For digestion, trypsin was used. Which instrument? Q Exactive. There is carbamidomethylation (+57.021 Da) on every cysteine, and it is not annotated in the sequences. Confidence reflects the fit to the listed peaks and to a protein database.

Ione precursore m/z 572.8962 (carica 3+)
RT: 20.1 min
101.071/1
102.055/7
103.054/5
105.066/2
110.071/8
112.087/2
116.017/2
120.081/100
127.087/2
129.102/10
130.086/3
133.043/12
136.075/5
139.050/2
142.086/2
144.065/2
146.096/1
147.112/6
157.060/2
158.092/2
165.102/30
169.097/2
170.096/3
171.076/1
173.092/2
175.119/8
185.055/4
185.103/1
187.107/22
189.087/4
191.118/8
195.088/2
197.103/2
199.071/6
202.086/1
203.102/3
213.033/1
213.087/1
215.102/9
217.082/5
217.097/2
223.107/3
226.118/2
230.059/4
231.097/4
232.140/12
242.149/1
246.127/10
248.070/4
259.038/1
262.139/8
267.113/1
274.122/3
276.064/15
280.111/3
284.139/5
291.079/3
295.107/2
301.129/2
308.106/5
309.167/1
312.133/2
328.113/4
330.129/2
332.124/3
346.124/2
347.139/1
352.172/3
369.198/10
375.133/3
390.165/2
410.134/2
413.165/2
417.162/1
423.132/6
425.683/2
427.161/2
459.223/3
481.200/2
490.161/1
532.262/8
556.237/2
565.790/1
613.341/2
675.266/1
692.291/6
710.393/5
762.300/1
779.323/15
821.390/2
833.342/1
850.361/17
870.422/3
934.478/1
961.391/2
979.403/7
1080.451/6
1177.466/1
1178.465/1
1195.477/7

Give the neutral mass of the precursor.
1715.667 Da, where the mass equals 3 times (m/z − 1.00728).

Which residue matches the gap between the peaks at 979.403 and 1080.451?
Delta = 101.048; match: threonine (T) (residue mass 101.048).

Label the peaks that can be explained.
120.081 → Imm-F
187.107 → int DV-CO
850.361 → y7
779.323 → y6
276.064 → int CD
232.140 → y2
133.043 → Imm-C(cam)
369.198 → y3
215.102 → int DV
110.071 → Imm-H
175.119 → y1
532.262 → y4
1195.477 → y10
102.055 → Imm-E
979.403 → y8
423.132 → b3
199.071 → int DT-H2O
692.291 → y5
1080.451 → y9
308.106 → b2
136.075 → Imm-Y
217.082 → int DT
231.097 → int TE
189.087 → int DT-CO
230.059 → int SC-H2O
248.070 → int SC
328.113 → int DTE-H2O
352.172 → y3-NH3
280.111 → a2
375.133 → int CDV
203.102 → int TE-CO
330.129 → int DVD
425.683 → y7 2+
390.165 → y6 2+
481.200 → y8-H2O 2+
158.092 → y1-NH3
301.129 → int YH
112.087 → Imm-R-NH3
195.088 → int HG
961.391 → y8-H2O
346.124 → int DTE
1178.465 → y10-H2O 13C
490.161 → int CDVD
213.087 → int TE-H2O
675.266 → y5-NH3
762.300 → y6-NH3
185.103 → y3 2+
833.342 → y7-NH3
417.162 → int DTEA
1177.466 → y10-H2O

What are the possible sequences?
FCDVDTEASCYHGR (confidence 99%)

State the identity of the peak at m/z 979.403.
m/z 979.403 is y8: the last 8 residues (EASCYHGR), charge 1+.

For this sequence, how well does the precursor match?
Calculated m/z: 572.8962; error: 0.0 ppm.

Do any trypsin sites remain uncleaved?
No.

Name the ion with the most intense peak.
Ion Imm-F is the peak at m/z 120.081: the immonium ion of phenylalanine.